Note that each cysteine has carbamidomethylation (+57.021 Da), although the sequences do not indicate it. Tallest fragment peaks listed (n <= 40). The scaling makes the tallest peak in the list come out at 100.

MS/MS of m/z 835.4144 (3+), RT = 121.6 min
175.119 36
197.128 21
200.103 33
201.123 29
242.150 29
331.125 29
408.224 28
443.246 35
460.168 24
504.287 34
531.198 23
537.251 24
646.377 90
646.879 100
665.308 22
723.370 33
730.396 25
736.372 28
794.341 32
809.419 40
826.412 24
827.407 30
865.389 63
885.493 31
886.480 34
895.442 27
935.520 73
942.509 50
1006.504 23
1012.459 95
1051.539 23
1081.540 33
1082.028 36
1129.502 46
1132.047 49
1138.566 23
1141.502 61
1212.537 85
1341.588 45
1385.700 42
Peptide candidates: {"AAVTGDTVGDPYKDTAGPAVNPM(+15.99)IK": "very likely, 90%"}
Chemical formula: C108H174N28O38S; Theoretical neutral mass: 2503.2265 Da; Error: -2.0 ppm; Cleavages seen: 6 of 24; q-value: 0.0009; Residues whose order the peaks leave open: A1-V3, T4-V8, G9-D10, P11-A16, P18-N21, P22-K25
Peak assignments:
ion	m/z
y4	504.287
y8	885.493
y8^2	443.246
y9	942.509
y15^2	809.419
y17^2	895.442
y22^2	1132.047
b3	242.150

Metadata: Recorded for this sample: organism: Synechococcus; treatment: cyanophage infection. Protease for the digest: trypsin. The instrument in this experiment was Q Exactive; ions were fragmented by HCD.